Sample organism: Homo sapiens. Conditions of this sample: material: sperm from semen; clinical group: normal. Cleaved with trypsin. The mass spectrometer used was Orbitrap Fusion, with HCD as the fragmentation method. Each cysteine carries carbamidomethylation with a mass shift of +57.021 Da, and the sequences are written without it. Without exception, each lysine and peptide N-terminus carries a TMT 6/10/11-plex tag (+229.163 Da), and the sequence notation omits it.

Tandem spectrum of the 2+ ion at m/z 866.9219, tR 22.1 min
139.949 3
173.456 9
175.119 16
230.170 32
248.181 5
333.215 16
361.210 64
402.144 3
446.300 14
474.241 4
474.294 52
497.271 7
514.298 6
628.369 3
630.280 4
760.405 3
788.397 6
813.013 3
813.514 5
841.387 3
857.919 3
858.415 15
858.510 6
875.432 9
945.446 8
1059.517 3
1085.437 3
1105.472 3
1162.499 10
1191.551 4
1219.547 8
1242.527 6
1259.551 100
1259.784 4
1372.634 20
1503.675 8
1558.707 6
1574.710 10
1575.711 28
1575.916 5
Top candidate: MLPGCSPSCPLER (prob. 0.99)
Formula: C69[13C]4H122N19[15N]O22S3
Monoisotopic mass: 1731.8309 Da
Precursor error: -1.0 ppm
Share of listed intensity explained: 81%
Bonds covered: 9 of 12
From protein: Prostatic acid phosphatase (ACP3, P15309)
Taxon: Homo sapiens
Peptide ends: one end was not made by the enzyme
Fragment annotation: y1 (175.119); y4 (514.298); y7 (858.415); y8 (945.446); y9 (1105.472); y10 (1162.499); y11 (1259.551); y11^2 (630.280); y12 (1372.634); b1 (361.210); b2 (474.294); b4 (628.369); b5 (788.397); b6 (875.432); b8 (1059.517); b9 (1219.547); y4-NH3 (497.271); y7-NH3 (841.387); y11-NH3 (1242.527); a1 (333.215); a2 (446.300); a5 (760.405); a9 (1191.551); precursor-H2O^2 (857.919); int(PGCS) (402.144); whole tag (230.170)